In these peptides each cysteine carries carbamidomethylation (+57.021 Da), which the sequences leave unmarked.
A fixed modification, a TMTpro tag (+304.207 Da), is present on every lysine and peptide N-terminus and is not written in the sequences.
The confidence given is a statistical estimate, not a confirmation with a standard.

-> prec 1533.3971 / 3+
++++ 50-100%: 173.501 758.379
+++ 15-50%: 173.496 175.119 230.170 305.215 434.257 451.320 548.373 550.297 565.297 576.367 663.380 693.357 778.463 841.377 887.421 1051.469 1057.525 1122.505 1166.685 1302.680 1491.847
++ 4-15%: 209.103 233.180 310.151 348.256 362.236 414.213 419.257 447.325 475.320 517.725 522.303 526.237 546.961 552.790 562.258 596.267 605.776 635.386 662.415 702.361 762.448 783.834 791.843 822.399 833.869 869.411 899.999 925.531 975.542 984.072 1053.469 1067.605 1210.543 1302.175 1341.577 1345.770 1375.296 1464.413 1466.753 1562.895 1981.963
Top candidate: EMQENDASMQNVVFDYLHATAFQGTPLAQAVEGPSENVR
P(correct): 90%
Molecular formula: C192[13C]7H306N52[15N]2O67S2
Mass error: -2.6 ppm
Source protein: Cytochrome b-c1 complex subunit 1, mitochondrial (Uqcrc1, Q68FY0)
Observed mass: 4597.169 Da
Residues the ladder does not order: N5-D6, S8-T25, P26-Q29, A30-V31, G33-V38
Ions assigned:
- 175.119: y1
- 758.379: y7
- 887.421: y8
- 1057.525: y10
- 1466.753: y14
- 434.257: b1
- 565.297: b2
- 693.357: b3
- 822.399: b4
- 1051.469: b6
- 1122.505: b7
- 869.411: y8-H2O
- 310.151: internal HAT
- 414.213: internal YLH
- 305.215: tag ion

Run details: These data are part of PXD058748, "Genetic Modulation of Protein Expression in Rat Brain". Species: Rattus norvegicus. Sample conditions: material: whole brain. Protease: trypsin. How were the spectra acquired? On Orbitrap Fusion, using HCD.